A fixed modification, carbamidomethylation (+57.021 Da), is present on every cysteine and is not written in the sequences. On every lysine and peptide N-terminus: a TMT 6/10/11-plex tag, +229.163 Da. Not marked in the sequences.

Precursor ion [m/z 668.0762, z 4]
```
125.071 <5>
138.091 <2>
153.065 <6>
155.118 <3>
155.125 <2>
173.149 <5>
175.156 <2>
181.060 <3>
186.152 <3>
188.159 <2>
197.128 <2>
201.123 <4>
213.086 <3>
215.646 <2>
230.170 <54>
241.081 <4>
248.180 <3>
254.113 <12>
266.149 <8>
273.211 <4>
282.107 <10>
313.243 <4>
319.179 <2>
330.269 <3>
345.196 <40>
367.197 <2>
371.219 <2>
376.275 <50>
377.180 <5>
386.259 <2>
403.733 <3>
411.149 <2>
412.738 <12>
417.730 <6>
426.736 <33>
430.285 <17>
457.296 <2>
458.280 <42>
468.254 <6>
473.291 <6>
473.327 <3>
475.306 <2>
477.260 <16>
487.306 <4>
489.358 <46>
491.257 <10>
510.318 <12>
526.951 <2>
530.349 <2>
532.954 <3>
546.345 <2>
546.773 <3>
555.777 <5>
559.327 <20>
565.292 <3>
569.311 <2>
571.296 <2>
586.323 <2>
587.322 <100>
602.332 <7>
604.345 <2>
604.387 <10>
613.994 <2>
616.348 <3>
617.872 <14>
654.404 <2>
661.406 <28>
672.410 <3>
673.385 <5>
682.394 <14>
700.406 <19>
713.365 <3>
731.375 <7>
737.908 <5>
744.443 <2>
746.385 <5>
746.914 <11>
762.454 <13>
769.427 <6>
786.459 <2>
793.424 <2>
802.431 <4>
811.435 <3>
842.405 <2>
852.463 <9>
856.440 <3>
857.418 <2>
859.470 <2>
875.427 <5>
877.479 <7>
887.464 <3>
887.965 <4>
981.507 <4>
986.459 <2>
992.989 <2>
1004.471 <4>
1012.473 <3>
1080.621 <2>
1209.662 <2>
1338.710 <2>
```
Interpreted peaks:
  376.275 y1
  489.358 y2
  604.387 y3
  661.406 y4
  762.454 y5
  877.479 y6
  617.872 y7 2+
  682.394 y8 2+
  746.914 y9 2+
  811.435 y10 2+
  345.196 b1
  458.280 b2
  587.322 b3
  700.406 b4
  744.443 y5-H2O
  859.470 y6-H2O
  673.385 y8-H2O 2+
  737.908 y9-H2O 2+
  802.431 y10-H2O 2+
  992.989 y13-H3PO4 2+
  569.311 b3-H2O
  769.427 b5-H3PO4
  430.285 a2
  559.327 a3
  672.410 a4
  473.291 KD internal
  487.306 EK internal
  602.332 EKD internal
  616.348 EEK internal
  731.375 EEKD internal
  230.170 cleaved tag
First choice: DIEIS(+79.97)T(+79.97)EEEKDTGDLK 99%
Modifications: phosphorylation on S5 and phosphorylation on T6 | Chemical formula: C99[13C]12H186N21[15N]3O46P2 | Precursor error: +0.6 ppm | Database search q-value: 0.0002 | Source protein: La-related protein 7 (LARP7, Q4G0J3) | Protein positions: 333-348 | Species: Homo sapiens | Observed mass: 2668.276 Da | Residues whose order the peaks leave open: S5-T6

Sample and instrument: This sample is of Homo sapiens origin. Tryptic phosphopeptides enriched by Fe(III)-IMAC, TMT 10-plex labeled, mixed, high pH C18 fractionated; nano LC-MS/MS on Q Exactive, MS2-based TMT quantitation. Sample details: material: biliary tract cancer cells; strain: KKU-100; time: 15 min; extract: Fe(III)-IMAC phosphopeptide enrichment. Protein cleavage by trypsin. Instrument: Q Exactive.